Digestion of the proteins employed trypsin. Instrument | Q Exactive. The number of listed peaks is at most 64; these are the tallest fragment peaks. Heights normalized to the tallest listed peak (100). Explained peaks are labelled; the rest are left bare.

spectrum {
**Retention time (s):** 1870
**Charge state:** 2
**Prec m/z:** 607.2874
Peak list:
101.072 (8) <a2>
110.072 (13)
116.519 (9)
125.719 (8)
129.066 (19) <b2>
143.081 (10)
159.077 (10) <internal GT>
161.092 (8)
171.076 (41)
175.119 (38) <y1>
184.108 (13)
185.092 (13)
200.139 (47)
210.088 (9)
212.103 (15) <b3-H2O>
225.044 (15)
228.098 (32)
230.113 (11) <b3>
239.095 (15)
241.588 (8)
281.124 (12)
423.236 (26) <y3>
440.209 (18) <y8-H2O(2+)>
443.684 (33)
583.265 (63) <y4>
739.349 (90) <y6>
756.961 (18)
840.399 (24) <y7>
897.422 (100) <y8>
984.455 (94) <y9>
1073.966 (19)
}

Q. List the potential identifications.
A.
- GATSGTGVC[+57.0215]FTR, very high

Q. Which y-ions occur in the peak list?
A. y1, y3, y4, y6, y7, y8 and y9.